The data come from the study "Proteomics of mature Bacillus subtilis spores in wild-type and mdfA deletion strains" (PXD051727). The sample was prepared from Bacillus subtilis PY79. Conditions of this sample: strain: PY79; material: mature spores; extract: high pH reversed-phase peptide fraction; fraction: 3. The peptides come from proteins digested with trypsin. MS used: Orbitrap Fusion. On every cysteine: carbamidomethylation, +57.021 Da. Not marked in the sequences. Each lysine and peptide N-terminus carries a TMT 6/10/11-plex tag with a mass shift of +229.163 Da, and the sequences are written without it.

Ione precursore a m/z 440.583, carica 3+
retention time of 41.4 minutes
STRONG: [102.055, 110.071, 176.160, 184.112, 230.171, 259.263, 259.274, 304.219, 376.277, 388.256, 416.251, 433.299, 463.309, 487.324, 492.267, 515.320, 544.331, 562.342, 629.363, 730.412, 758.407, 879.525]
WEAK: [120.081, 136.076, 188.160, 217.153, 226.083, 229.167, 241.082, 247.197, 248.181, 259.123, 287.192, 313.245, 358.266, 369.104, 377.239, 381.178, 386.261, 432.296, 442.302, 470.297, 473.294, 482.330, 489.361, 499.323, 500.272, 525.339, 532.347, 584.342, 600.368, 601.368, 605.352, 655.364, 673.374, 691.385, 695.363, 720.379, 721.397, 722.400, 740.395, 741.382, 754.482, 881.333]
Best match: WVNEEGK
Probability: 99%
Mods: only the fixed ones | Elemental formula: C54[13C]8H96N12[15N]2O17 | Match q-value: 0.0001 | Taxon: Bacillus subtilis | Measured neutral mass: 1318.727 Da | Order not shown by the fragments: none
Matched peaks:
- 102.055: Imm-E
- 217.153: y2 2+
- 230.171: cleaved tag
- 358.266: y1-H2O
- 376.277: y1
- 388.256: a1
- 416.251: b1
- 433.299: y2
- 487.324: a2
- 515.320: b2
- 544.331: y3-H2O
- 562.342: y3
- 601.368: a3
- 629.363: b3
- 673.374: y4-H2O
- 691.385: y4
- 730.412: a4
- 740.395: b4-H2O
- 741.382: b4-NH3
- 758.407: b4